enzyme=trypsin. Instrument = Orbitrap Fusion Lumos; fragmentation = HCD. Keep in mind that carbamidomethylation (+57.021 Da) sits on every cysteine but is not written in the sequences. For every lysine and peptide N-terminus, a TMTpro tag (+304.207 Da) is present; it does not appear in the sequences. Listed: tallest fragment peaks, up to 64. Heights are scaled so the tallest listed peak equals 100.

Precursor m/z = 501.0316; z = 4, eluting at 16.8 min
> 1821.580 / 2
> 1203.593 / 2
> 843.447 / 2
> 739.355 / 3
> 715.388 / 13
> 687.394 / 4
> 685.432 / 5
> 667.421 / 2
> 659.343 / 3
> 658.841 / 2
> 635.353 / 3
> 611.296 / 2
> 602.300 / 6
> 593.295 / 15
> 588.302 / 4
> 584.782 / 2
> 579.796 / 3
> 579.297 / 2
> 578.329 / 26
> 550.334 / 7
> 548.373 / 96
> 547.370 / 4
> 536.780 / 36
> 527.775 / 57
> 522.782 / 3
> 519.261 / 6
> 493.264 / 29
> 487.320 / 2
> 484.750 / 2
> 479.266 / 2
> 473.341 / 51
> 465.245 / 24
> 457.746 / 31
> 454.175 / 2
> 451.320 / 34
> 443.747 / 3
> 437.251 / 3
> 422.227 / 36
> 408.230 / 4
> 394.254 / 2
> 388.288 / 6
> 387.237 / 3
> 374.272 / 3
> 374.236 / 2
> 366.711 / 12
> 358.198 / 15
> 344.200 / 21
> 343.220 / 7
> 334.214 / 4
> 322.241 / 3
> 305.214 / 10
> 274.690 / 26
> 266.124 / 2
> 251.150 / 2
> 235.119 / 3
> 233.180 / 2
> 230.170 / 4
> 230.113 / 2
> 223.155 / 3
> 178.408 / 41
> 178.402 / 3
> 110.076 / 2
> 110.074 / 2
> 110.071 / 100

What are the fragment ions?
| m/z | ion |
|---|---|
| 451.320 | y1 +K |
| 548.373 | y2 +P |
| 274.690 | y2^2 |
| 685.432 | y3 +H |
| 343.220 | y3^2 |
| 465.245 | b1 +C |
| 578.329 | b2 +L |
| 715.388 | b3 +H |
| 358.198 | b3^2 |
| 843.447 | b4 +Q |
| 422.227 | b4^2 |
| 457.746 | b5^2 +A |
| 493.264 | b6^2 +A |
| 536.780 | b7^2 +S |
| 1203.593 | b8 +M |
| 602.300 | b8^2 |
| 658.841 | b9^2 +I |
| 667.421 | y3-H2O |
| 635.353 | y9-NH3^2 |
| 484.750 | b6-NH3^2 |
| 527.775 | b7-H2O^2 |
| 593.295 | b8-H2O^2 |
| 437.251 | a1 |
| 550.334 | a2 |
| 687.394 | a3 |
| 223.155 | int(LH-CO) |
| 230.113 | int(AAS) |
| 235.119 | int(HP) |
| 251.150 | int(LH) |
| 266.124 | int(HQ) |
| 110.071 | imm. H |
| 305.214 | cleaved tag |
| 659.343 | b9^2 iso1 |

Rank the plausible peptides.
CLHQAASMIHPK
P(correct): 99%

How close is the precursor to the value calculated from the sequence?
A theoretical m/z of 501.0309 puts the error at +1.4 ppm.

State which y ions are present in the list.
y1, y2 and y3.

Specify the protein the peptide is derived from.
CCR4-NOT transcription complex subunit 10 (CNOT10, Q9H9A5), residues 665 to 676.

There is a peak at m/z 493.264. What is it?
m/z 493.264 is due to b6^2, that is, the first 6 residues (CLHQAA), charge 2+.